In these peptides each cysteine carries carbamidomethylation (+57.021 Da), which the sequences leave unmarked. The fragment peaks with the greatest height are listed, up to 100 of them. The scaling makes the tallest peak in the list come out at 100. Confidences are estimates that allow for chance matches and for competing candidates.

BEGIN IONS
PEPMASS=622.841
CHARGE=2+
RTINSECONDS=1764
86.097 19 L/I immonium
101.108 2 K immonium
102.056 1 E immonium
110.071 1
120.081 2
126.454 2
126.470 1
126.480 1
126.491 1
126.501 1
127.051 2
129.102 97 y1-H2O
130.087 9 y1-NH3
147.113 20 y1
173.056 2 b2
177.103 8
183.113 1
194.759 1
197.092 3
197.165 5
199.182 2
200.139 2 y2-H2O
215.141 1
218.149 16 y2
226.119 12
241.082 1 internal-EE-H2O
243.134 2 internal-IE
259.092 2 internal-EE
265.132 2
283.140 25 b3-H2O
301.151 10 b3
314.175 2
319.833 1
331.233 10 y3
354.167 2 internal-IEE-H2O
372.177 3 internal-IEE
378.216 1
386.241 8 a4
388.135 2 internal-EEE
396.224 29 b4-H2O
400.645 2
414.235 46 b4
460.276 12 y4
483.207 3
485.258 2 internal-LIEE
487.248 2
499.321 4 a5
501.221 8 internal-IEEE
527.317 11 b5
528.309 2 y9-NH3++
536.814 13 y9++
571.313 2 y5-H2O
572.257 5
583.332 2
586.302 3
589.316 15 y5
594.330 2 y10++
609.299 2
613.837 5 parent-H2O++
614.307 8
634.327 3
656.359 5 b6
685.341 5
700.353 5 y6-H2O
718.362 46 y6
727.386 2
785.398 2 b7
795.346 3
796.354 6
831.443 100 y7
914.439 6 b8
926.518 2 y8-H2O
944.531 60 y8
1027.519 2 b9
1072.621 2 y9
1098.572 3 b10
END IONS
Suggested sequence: GDKLIEEELAK
Certainty: 0.99
Modified residues: none
Explained intensity: 87%
Bond coverage: 10 of 10
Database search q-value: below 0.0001
Organism: Sordaria macrospora

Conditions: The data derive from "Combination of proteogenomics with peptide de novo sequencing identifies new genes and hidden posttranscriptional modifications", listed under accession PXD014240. The sample derives from Sordaria macrospora. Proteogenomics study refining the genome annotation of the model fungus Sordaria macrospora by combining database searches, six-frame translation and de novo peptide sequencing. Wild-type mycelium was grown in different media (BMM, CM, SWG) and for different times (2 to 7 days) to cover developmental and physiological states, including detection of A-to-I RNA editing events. The sample: strain: R19027 (wild type); genotype: wild type; genome: PRJNA391581; material: mycelium; time: 7 days; medium: BMM liquid medium; method: trypsin digestion, pH 8. Digestion: trypsin.